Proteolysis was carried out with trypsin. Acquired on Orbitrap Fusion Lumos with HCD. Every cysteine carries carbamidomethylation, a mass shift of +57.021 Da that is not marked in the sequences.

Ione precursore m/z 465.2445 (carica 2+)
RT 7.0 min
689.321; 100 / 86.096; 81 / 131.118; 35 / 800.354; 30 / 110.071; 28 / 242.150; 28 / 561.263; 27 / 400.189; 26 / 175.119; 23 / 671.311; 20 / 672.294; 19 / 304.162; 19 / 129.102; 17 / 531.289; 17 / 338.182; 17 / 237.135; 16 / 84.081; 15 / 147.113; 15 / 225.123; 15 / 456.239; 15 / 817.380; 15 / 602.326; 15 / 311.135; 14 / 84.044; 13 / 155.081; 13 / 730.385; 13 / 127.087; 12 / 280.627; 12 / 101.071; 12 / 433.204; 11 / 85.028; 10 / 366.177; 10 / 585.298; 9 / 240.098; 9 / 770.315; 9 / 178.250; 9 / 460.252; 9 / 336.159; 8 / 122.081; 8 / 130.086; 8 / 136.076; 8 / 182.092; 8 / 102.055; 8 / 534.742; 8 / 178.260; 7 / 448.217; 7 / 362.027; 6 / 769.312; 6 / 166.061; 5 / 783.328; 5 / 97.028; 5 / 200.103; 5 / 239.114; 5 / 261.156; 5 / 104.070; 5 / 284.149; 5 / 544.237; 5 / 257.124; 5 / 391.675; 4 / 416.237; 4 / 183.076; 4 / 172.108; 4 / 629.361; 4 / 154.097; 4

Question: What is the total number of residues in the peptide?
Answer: The peptide is 9 residues long.

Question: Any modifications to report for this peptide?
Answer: None.

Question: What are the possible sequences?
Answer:
* QAQAASTPR | confident

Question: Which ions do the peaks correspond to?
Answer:
m/z 175.119: y1
m/z 460.252: y4
m/z 531.289: y5
m/z 602.326: y6
m/z 730.385: y7
m/z 200.103: b2
m/z 585.298: y6-17
m/z 182.092: b2-18
m/z 183.076: b2-17
m/z 311.135: b3-17
m/z 101.071: a1
m/z 172.108: a2
m/z 456.239: precursor-18^2
m/z 84.044: immonium Q-17

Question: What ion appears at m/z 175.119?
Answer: The peak at m/z 175.119 belongs to y1, i.e. the last residue (R), charge 1+.

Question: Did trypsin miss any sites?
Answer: No missed sites.

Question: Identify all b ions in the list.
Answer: b2.